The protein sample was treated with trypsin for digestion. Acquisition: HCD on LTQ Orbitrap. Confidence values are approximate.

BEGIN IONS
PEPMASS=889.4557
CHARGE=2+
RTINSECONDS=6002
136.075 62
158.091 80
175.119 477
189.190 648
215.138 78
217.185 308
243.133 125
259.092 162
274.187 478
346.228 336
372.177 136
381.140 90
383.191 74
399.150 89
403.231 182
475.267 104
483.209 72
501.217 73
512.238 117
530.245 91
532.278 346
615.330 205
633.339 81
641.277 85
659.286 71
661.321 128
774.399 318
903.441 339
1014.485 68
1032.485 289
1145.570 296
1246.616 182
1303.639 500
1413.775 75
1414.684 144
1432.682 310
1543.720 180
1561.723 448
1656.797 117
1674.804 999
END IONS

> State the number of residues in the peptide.
Length: 15 residues.

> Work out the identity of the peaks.
y1 +R: 175.119
y2 +V: 274.187
y3 +E: 403.231
y4 +E: 532.278
y5 +E: 661.321
y6 +I: 774.399
y7 +E: 903.441
y8 +E: 1032.485
y9 +L: 1145.570
y11 +GT: 1303.639
y12 +E: 1432.682
y13 +E: 1561.723
y14 +I: 1674.804
b2 +[+32.0564]-AI: 217.185
b3 +E: 346.228
b4 +E: 475.267
b6 +GT: 633.339
y1-17: 158.091
y13-18: 1543.720
y14-18: 1656.797
b6-18: 615.330
a2: 189.190
int. TL: 215.138
int. IE: 243.133
int. EE: 259.092
int. IEE: 372.177
int. EEIE: 501.217

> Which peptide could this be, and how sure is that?
[+32.0564]-AIEEGTLEEIEEEVR [90%]

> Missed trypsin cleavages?
Zero missed sites.

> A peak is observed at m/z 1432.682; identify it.
You are looking at y12 at m/z 1432.682, which corresponds to the last 12 residues (EGTLEEIEEEVR), charge 1+.